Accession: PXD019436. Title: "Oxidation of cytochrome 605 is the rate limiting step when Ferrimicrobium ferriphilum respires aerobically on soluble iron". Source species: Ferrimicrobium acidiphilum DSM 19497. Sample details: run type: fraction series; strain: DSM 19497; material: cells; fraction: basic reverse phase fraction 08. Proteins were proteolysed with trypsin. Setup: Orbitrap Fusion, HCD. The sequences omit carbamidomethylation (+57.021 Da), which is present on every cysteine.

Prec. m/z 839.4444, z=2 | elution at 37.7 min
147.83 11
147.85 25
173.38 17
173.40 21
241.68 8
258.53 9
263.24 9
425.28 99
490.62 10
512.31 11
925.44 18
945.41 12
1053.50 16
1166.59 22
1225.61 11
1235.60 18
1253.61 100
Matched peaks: y4 425.28; y5 512.31; b9 925.44; b10 1053.50; b11 1166.59; b12 1253.61; b12-H2O 1235.60
Peptide: ADDRGDPVVQLSPPLV
Estimated probability: 0.90
Close rivals: none close
Mods: none; Precursor mass error: +0.5 ppm; From protein: L-lysine--8-amino-7-oxononanoate transaminase (bioK1, A0A0D8FYE0); Measured neutral mass: 1676.874 Da